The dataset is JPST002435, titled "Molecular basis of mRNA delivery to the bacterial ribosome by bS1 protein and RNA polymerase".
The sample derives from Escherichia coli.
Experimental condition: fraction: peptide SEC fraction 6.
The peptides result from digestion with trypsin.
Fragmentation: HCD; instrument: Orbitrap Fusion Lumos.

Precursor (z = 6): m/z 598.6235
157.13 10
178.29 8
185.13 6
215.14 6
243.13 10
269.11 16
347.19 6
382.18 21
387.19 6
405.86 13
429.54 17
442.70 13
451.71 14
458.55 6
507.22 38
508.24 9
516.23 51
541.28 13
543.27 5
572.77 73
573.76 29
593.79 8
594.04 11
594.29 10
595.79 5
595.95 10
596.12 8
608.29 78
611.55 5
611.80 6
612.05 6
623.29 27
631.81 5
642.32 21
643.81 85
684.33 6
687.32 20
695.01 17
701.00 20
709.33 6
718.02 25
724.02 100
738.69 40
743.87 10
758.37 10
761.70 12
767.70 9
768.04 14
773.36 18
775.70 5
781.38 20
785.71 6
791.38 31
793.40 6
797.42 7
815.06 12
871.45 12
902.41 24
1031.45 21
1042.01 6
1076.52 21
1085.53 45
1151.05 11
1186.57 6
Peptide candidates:
* MHQFDKVEMVQIVRPEDSMAALEEMTGHAEK (99%)
Mods: none
Formula: C152H244N42O50S4
Theoretical neutral mass: 3585.6724 Da
Error: +6.9 ppm
Explained intensity: 89%
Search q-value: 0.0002
Source protein: Serine--tRNA ligase (serS, P0A8L3)
Position in protein: 284-314
Labelled peaks: 157.13: int. AL-CO; 185.13: int. AL; 215.14: int. LE-CO; 243.13: int. LE; 269.11: b2; 347.19: y3; 382.18: y10+++; 387.19: y7++; 405.86: y11+++; 429.54: y12+++; 442.70: y8-H2O++; 451.71: y8++; 458.55: b11+++; 507.22: y9-H2O++; 508.24: b8++; 516.23: y9++; 541.28: y5; 572.77: y10++; 573.76: b9++; 595.79: p-NH3^6; 595.95: p-NH3^6 iso1; 596.12: p-NH3^6 iso2; 608.29: y11++; 623.29: b10++; 642.32: y6; 643.81: y12++; 687.32: b11++; 695.01: b17+++; 701.00: y19+++; 709.33: y13++; 724.02: b18+++; 738.69: y20+++; 743.87: b12++; 767.70: b19+++; 768.04: b19+++ iso1; 773.36: y7; 781.38: y21+++; 791.38: b20+++; 793.40: b13++; 815.06: b21+++; 871.45: b14++; 902.41: y8; 1031.45: y9; 1042.01: b17++; 1076.52: b18-H2O++; 1085.53: b18++; 1151.05: b19++; 1186.57: b20++